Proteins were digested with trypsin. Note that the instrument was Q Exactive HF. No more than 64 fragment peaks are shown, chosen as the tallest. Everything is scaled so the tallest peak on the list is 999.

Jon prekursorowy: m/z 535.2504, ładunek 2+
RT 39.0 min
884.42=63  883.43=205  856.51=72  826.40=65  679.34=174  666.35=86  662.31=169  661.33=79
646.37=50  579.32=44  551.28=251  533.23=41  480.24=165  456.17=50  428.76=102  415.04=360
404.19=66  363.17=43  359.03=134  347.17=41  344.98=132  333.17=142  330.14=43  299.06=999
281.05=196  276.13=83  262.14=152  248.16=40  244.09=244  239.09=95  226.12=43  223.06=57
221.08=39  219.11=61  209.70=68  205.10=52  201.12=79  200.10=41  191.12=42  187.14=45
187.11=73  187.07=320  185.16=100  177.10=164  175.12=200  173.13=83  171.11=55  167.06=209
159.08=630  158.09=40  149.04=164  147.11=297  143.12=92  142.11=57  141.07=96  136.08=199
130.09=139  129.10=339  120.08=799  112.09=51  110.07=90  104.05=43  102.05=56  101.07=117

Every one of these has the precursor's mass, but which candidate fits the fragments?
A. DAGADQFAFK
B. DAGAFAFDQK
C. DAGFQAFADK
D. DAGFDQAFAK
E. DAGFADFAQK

C, i.e. DAGFQAFADK. The matched b and y ions number 5 for A, 6 for B, 10 for C, 6 for D and 6 for E.

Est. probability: 99%
Ion assignments:
y1	147.11
y2	262.14
y3	333.17
y4	480.24
y5	551.28
y6	679.34
y7	826.40
y8	883.43
b2	187.07
b3	244.09
y1-H2O	129.10
y1-NH3	130.09
y6-H2O	661.33
y6-NH3	662.31
a2	159.08
int GF-CO	177.10
int AF-CO	191.12
int QA	200.10
int GF	205.10
int AF	219.11
int FQ	276.13
int FQA	347.17
int AGFQ	404.19
immonium Q	101.07
immonium F	120.08